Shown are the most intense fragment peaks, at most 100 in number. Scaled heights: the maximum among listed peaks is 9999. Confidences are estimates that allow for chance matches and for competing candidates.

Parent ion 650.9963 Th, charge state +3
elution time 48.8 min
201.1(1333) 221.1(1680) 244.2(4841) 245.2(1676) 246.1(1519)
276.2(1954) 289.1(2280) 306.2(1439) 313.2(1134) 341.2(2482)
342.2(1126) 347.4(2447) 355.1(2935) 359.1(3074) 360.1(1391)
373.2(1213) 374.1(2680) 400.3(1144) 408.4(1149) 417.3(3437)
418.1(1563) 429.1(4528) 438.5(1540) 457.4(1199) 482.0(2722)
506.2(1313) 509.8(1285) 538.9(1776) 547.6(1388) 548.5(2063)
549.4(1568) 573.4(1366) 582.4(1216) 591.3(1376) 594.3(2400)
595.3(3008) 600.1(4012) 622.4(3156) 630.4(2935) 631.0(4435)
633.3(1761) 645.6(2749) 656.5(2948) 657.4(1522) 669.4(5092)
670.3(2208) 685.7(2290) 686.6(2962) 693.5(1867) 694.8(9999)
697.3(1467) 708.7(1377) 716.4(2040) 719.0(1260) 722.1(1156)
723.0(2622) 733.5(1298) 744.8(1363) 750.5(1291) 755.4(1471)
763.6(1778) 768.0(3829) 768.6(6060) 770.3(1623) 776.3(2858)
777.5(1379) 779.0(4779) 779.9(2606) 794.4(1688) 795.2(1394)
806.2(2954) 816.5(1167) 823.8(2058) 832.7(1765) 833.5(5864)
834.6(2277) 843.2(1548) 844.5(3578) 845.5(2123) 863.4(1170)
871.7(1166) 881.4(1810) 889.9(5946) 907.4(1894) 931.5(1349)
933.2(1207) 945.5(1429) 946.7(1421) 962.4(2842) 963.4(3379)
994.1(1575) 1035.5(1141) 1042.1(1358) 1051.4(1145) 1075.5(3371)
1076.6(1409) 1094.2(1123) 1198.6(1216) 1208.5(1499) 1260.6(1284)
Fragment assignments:
- y12++, 694.8
- y15++, 889.9
- y7+, 833.5
- y13++, 768.0
- y7++ or b3+, 417.3
- y9+, 1075.5
- y10++, 595.3
- y11++, 630.4
- y8+, 962.4
- y8++, 482.0
- b2+, 289.1
- y7+ 13C, 834.6
- y9+ 13C, 1076.6
- b12++, 722.1
Top candidate: (+42.01)-MDQFQALIEPARQFSK
Confidence in the match: 99%
Molecular formula: C87H135N23O26S; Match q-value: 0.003; Protein match: Protein transport protein Sec61 subunit gamma (sec-61.G, Q19967); Protein's organism: Caenorhabditis elegans; Precursor neutral mass: 1949.967 Da

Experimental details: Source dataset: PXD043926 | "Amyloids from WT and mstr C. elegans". Sample source (organism): Caenorhabditis elegans. Young adult worms homogenized in NP-40 lysis buffer, Benzonase-treated; insoluble pellet washed, amyloids recovered in water washes and salted out with 200 mM NaCl; trypsin and chymotrypsin digestion; Orbitrap Fusion Lumos LC-MS/MS. Recorded for this sample: strain: N2; genotype: wild type; material: whole worms; time: young adult; extract: amyloid enrichment (water-recovered, NaCl-precipitated insoluble fraction). Enzymatic digestion was performed using trypsin. The mass spectrometer used was Orbitrap Fusion Lumos, with HCD as the fragmentation method. Fragments were measured at unit resolution, so match them within 0.5 m/z.